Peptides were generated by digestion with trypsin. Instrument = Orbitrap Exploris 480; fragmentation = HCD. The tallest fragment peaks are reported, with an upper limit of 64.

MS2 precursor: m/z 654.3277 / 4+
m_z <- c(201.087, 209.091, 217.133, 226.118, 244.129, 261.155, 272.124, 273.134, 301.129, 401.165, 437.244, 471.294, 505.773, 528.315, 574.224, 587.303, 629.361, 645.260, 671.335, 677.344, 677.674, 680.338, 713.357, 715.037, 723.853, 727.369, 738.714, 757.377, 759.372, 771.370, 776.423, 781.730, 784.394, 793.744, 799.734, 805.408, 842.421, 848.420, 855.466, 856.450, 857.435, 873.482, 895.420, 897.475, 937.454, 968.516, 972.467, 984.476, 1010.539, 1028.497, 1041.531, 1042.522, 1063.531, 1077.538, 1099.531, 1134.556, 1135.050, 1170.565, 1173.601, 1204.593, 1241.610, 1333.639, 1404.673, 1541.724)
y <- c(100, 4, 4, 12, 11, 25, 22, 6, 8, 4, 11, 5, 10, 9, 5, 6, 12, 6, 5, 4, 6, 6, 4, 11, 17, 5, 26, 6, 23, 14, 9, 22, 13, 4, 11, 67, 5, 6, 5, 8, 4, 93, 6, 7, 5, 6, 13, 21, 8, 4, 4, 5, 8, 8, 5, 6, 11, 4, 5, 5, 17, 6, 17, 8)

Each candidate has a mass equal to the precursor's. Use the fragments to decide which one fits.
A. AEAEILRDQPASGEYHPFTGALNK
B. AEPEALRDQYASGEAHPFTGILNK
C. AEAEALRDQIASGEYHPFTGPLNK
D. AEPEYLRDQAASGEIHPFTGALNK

The peptide is AEAEALRDQIASGEYHPFTGPLNK (C). Ion types: b and y; matched: 10 for A, 4 for B, 25 for C and 5 for D.

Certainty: 99%
Annotated peaks: 261.155 y2 | 471.294 y4 | 528.315 y5 | 629.361 y6 | 776.423 y7 | 873.482 y8 | 437.244 y8^2 | 1010.539 y9 | 505.773 y9^2 | 1173.601 y10 | 587.303 y10^2 | 680.338 y12^2 | 723.853 y13^2 | 759.372 y14^2 | 937.454 y17^2 | 677.344 y18^3 | 715.037 y19^3 | 738.714 y20^3 | 781.730 y21^3 | 805.408 y22^3 | 848.420 y23^3 | 201.087 b2 | 272.124 b3 | 401.165 b4 | 984.476 b9 | 855.466 y8-18 | 856.450 y8-17 | 671.335 y12-18^2 | 1063.531 y19-17^2 | 244.129 a3 | 273.134 int. YH-28 | 301.129 int. YH | 677.674 y18^3 13C